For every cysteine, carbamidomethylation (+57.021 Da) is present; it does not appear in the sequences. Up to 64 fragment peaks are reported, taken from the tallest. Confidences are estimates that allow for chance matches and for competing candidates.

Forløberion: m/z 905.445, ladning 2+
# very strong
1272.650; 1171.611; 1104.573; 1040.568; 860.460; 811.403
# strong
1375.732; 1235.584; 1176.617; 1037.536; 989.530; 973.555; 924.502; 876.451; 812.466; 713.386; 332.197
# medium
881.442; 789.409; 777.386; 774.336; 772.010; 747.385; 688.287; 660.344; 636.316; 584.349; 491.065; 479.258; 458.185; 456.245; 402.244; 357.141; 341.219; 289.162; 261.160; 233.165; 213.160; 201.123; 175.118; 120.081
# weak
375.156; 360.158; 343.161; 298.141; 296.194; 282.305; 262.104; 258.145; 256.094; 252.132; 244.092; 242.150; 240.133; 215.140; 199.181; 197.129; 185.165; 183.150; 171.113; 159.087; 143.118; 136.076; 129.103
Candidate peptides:
1) VTDSATMDIVEM[+15.9949]VLGGR, probability 0.99
Elemental formula: C74H128N20O28S2; Calculated monoisotopic mass: 1808.8648 Da; Bond coverage: 8 of 16; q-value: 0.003; Protein match: acetylglutamate kinase (A6XGV3); Position in protein: 132-148; Observed mass: 1808.875 Da
Fragment assignments: y1 175.118, b2 201.123, y3 289.162, b3-H2O 298.141, y4 402.244, y6-CH4SO 584.349, b7-H2O 688.287, y7-CH4SO 713.386, y7 777.386, y8 876.451, y9 989.530, y10-CH4SO 1040.568, y10 1104.573, y11-CH4SO 1171.611, y12-CH4SO 1272.650

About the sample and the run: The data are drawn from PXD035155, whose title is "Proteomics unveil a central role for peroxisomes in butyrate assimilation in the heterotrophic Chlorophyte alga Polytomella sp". The sample was prepared from Polytomella sp. SAG 198.80. Enzymatic digestion was performed using trypsin. The measurements were made on Q Exactive HF.